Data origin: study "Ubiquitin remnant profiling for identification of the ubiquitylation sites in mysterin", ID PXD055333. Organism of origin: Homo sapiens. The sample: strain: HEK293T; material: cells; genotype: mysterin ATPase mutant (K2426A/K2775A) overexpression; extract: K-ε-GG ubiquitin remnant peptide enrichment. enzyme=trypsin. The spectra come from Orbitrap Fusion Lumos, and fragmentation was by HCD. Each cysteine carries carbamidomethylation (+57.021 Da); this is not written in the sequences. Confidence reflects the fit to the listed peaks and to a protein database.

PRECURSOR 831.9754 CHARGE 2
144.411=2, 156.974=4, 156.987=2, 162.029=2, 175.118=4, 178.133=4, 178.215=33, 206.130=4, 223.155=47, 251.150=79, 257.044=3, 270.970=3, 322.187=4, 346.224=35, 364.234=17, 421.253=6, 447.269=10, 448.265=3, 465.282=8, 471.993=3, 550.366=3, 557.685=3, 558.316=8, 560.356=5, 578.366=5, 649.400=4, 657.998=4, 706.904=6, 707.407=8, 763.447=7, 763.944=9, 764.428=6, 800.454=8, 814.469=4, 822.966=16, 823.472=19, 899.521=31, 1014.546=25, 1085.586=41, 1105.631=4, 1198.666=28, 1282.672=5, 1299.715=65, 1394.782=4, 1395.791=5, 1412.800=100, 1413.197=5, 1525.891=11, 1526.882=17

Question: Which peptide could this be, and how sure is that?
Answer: HLLTLADVK[+114.0429]HVFR [confident, 99%]

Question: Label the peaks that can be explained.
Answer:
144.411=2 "unassigned", 156.974=4 "unassigned", 156.987=2 "unassigned", 162.029=2 "unassigned", 175.118=4 "y1", 178.133=4 "unassigned", 178.215=33 "unassigned", 206.130=4 "unassigned", 223.155=47 "a2", 251.150=79 "b2", 257.044=3 "unassigned", 270.970=3 "unassigned", 322.187=4 "y2", 346.224=35 "b3-18", 364.234=17 "b3", 421.253=6 "y3", 447.269=10 "b4-18", 448.265=3 "unassigned", 465.282=8 "b4", 471.993=3 "unassigned", 550.366=3 "a5", 557.685=3 "unassigned", 558.316=8 "y4", 560.356=5 "b5-18", 578.366=5 "b5", 649.400=4 "b6", 657.998=4 "unassigned", 706.904=6 "y11^2", 707.407=8 "y11^2 iso1", 763.447=7 "y12^2", 763.944=9 "y12^2 iso1", 764.428=6 "b7", 800.454=8 "y5", 814.469=4 "unassigned", 822.966=16 "precursor-18^2", 823.472=19 "precursor-18^2 iso1", 899.521=31 "y6", 1014.546=25 "y7", 1085.586=41 "y8", 1105.631=4 "b9", 1198.666=28 "y9", 1282.672=5 "unassigned", 1299.715=65 "y10", 1394.782=4 "y11-18", 1395.791=5 "y11-18 iso1", 1412.800=100 "y11", 1413.197=5 "unassigned", 1525.891=11 "y12", 1526.882=17 "y12 iso1"

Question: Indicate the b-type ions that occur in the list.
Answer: b2, b3, b4, b5, b6, b7 and b9.

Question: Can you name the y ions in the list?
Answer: y1, y2, y3, y4, y5, y6, y7, y8, y9, y10, y11 and y12.